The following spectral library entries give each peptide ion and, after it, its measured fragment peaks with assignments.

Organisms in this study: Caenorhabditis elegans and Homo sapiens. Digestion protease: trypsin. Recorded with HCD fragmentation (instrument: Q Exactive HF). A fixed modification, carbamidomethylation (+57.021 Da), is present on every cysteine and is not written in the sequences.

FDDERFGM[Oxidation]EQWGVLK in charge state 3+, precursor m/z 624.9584
129.103	274	y1-H2O
130.065	103	?
130.086	190	y1-NH3
136.076	999	?
147.113	339	y1
159.092	201	imm W
169.134	53	?
170.060	50	?
175.119	102	?
183.150	212	?
185.165	79	?
197.128	49	?
199.181	55	?
201.124	135	?
211.144	204	?
212.103	46	?
217.098	113	?
217.137	47	?
218.150	76	?
229.119	56	?
230.114	74	?
233.129	90	?
235.112	222	?
242.186	52	y2-H2O
244.130	83	?
246.156	95	?
249.160	262	?
260.197	243	y2
263.103	189	b2
358.215	48	?
392.181	54	?
416.287	99	y4
439.203	59	?
487.731	99	?
488.214	170	?
559.242	157	?
568.302	66	?
602.363	79	y5
644.340	90	?
646.354	117	?
653.309	154	?
664.292	51	?
672.333	252	?
709.869	47	?
716.370	79	?
740.341	160	?
748.381	63	?
759.442	71	?
767.383	106	?
773.887	82	y13-CH4SO^2+
774.392	102	y13-CH4SO^2+ isotope
777.372	50	?
778.381	106	?
799.380	86	?
805.891	67	y13^2+
807.400	53	?
831.399	139	y14-CH4SO^2+
835.394	72	?
863.400	84	y14^2+
892.476	99	?
924.442	55	?
925.454	204	?
974.451	170	?
1038.532	86	?
Confidence: 0.99

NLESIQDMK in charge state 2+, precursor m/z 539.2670
84.045	162	imm E-H2O
84.081	285	imm K-NH3
86.097	875	imm L/I
87.056	61	a1
88.040	175	imm D
101.072	150	imm Q
102.056	187	imm E
110.072	251	?
120.081	446	?
127.087	113	?
129.066	74	?
129.102	431	y1-H2O
130.050	119	?
130.087	310	y1-NH3
136.076	999	?
141.103	103	?
147.077	203	?
147.113	499	y1
155.118	125	?
159.092	58	?
169.134	85	?
173.129	166	?
175.119	199	?
183.113	275	?
183.149	68	?
187.144	72	?
197.129	141	?
200.140	597	a2
201.122	141	?
204.135	136	?
209.106	70	?
211.107	79	b2-NH3
215.139	75	?
219.149	87	?
228.134	164	b2
233.129	83	?
239.114	61	?
244.093	89	?
244.166	165	?
246.181	61	?
249.160	69	?
257.128	55	?
261.124	77	y4^2+
278.153	165	y2
286.652	54	?
292.129	172	?
332.194	55	?
337.179	69	?
357.176	95	b3
393.181	91	y3
402.219	65	?
507.290	81	?
508.305	82	?
521.243	53	y4
525.300	56	?
609.348	251	?
630.359	124	?
673.347	115	?
721.358	107	y6
722.441	81	?
729.422	55	?
832.392	60	y7-H2O
850.395	123	y7
904.523	53	?
Confidence: 0.98